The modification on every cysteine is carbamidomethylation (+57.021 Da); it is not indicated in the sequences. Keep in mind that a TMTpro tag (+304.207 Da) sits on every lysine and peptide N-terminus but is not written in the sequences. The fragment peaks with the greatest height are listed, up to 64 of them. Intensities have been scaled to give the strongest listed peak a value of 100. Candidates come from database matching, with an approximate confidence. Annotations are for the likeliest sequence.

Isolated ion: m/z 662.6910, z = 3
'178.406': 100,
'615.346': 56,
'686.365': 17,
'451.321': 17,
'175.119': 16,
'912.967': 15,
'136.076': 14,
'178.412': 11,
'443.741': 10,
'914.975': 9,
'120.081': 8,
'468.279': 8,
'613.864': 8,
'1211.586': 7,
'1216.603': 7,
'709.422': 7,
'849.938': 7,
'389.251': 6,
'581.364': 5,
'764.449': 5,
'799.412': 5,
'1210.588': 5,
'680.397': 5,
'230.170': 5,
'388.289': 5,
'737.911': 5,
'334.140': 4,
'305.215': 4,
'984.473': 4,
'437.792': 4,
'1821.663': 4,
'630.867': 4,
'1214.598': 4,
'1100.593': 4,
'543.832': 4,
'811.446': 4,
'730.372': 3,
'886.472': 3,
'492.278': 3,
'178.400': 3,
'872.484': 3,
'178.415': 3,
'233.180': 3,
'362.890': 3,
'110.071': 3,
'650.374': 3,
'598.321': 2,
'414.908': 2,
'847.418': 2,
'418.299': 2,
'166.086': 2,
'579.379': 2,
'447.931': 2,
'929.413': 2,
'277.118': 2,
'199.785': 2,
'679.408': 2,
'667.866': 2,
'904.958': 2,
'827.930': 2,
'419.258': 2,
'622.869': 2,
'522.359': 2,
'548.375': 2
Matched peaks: y5 = 615.346, b8++ = 686.365, y1 = 175.119, imm(Y) = 136.076, y7++ = 443.741, b1 = 468.279, b3 = 709.422, b11++ = 849.938, y3 = 389.251, b2 = 581.364, b10++ = 799.412, intact tag = 305.215, y8-NH3 = 984.473, b6 = 1100.593, y6 = 730.372, y7 = 886.472, b4 = 872.484, y5-NH3 = 598.321
Suggested sequence: YIQYIDRDPETIR [very strong, 99%]
Mods: only the fixed ones | Calculated mass: 1985.0543 Da | Backbone bonds with an ion: 10 of 12 | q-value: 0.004 | Source protein: DNA/RNA-binding protein KIN17 (KIN, O60870) | Protein positions: 138-150 | Precursor neutral mass: 1985.051 Da | Order not shown by the fragments: I5-D6, P9-E10

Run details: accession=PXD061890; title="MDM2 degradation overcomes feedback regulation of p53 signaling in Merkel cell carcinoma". The sample originates from Homo sapiens. Digest: trypsin. Note that the data were acquired on Orbitrap Fusion Lumos with HCD fragmentation.